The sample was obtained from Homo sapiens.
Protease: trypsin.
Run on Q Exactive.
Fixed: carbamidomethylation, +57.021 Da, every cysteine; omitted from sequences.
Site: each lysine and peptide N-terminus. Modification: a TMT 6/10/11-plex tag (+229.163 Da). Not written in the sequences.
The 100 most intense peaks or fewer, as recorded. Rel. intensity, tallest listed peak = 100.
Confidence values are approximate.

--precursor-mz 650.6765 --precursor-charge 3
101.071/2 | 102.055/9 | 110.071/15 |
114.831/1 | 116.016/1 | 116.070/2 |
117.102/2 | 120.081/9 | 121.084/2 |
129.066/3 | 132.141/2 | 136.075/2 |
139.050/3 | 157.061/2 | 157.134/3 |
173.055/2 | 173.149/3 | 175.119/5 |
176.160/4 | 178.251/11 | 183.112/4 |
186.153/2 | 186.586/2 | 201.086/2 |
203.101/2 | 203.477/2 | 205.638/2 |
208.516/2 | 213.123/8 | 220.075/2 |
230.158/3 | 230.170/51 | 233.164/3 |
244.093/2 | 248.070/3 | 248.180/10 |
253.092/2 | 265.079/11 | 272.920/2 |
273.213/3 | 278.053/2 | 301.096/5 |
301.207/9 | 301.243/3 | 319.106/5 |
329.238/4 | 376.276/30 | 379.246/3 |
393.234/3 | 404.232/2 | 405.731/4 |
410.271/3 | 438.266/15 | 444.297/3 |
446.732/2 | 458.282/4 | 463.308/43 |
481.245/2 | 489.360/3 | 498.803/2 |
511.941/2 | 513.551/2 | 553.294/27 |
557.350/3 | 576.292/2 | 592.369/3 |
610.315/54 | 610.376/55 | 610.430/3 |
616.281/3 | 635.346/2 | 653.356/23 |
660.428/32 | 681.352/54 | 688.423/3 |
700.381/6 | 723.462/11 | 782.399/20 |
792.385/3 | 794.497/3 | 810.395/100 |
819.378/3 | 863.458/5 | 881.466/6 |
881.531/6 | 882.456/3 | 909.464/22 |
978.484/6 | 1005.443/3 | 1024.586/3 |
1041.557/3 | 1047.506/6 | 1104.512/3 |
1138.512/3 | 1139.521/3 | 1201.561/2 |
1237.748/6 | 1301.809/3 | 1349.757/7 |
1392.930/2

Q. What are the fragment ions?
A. 376.276 [y1], 463.308 [y2], 610.376 [y3], 723.462 [y4], 794.497 [y5], 881.531 [y6], 1041.557 [y7], 635.346 [y9++], 301.207 [b1], 438.266 [b2], 553.294 [b3], 610.315 [b4], 681.352 [b5], 810.395 [b6], 909.464 [b7], 592.369 [y3-H2O], 792.385 [b6-H2O], 1138.512 [b9-H2O], 273.213 [a1], 410.271 [a2], 653.356 [a5], 782.399 [a6], 881.466 [a7], 101.071 [internal GA-CO], 129.066 [internal GA], 173.055 [internal DG], 201.086 [internal AE], 220.075 [internal CS-CO], 244.093 [internal DGA], 248.070 [internal CS], 253.092 [internal HD], 301.096 [internal CSA-H2O], 319.106 [internal CSA], 102.055 [immonium E], 110.071 [immonium H], 120.081 [immonium F], 230.170 [cleaved tag], 121.084 [immonium F 13C], 1139.521 [b9-H2O 13C]

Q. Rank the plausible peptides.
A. AHDGAEVCSAIFSK - very high, 99%

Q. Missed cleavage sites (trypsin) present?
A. No, none.

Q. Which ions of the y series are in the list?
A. y1, y2, y3, y4, y5, y6, y7 and y9.

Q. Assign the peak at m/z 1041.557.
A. m/z 1041.557, ion y7, the last 7 residues (CSAIFSK), charge 1+.